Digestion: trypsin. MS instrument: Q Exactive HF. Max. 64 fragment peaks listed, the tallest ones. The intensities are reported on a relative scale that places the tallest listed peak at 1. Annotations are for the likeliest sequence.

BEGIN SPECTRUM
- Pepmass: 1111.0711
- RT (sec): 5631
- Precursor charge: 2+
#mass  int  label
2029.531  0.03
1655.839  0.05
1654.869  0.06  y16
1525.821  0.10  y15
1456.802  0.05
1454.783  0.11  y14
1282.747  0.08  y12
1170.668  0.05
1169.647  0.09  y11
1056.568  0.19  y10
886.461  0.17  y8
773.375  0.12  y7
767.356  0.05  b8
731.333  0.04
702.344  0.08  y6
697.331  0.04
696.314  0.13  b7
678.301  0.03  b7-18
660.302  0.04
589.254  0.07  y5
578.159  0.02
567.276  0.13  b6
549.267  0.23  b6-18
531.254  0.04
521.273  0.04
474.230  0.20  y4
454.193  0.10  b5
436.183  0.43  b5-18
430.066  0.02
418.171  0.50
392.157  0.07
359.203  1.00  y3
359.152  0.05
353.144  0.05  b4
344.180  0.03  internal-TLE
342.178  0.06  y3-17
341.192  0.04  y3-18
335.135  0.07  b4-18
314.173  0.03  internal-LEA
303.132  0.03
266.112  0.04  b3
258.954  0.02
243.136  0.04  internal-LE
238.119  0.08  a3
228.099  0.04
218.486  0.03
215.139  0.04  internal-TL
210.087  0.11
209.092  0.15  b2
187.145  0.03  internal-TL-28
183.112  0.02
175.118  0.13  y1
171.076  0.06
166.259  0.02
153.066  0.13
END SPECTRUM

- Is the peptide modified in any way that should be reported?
  Yes, report cyclisation to pyroglutamate on the N-terminus.

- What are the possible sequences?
  (pyro)-QPGSTLEAGDILGILALDDPSR - 99%

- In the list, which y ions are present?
  y1, y3, y4, y5, y6, y7, y8, y10, y11, y12, y14, y15 and y16.